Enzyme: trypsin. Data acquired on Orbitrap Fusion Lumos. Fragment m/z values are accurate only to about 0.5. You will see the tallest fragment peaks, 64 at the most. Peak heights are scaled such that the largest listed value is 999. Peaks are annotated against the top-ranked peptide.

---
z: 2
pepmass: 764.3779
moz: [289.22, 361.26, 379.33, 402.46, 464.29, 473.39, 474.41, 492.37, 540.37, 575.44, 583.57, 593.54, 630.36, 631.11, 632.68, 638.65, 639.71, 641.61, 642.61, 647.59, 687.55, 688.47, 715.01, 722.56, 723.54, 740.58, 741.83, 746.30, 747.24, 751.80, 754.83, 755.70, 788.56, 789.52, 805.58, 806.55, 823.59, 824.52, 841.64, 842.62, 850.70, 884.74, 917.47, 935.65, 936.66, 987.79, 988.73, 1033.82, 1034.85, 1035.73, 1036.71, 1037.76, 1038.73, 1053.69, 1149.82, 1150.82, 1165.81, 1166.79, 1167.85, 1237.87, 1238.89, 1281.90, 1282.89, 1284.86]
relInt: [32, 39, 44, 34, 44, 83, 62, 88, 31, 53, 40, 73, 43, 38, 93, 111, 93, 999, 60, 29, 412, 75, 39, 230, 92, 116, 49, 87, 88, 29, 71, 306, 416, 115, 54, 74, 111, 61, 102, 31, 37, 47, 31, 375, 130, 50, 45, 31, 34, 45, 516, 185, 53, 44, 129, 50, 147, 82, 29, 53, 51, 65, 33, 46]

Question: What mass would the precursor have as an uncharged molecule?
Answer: First m/z − 1.00728, then × 2: 1526.741 Da.

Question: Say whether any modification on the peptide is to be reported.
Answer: Negative.

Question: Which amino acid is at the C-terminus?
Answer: It is arginine (R).

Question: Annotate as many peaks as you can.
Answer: 1036.71 -> y9+ | 788.56 -> y7+ | 687.55 -> y6+ | 935.65 -> y8+ | 755.70 -> precursor-H2O++ | 722.56 -> b6-H2O+ | 1037.76 -> y9+ isotope | 936.66 -> y8+ isotope | 1149.82 -> y10+ | 740.58 -> b6+ | 789.52 -> y7+ isotope | 823.59 -> b7-H2O+ | 841.64 -> b7+ | 492.37 -> b4+ | 688.47 -> y6+ isotope | 593.54 -> b5+ | 379.33 -> b3+ | 842.62 -> b7+ isotope

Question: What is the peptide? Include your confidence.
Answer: YSQITFTPTQADR - almost certain

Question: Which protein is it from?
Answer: Rieske domain-containing protein (SELMODRAFT_177205, D8S633), residues 413 to 425; the same sequence is also encoded elsewhere (other genes: 1).

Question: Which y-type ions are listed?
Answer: y6, y7, y8, y9 and y10.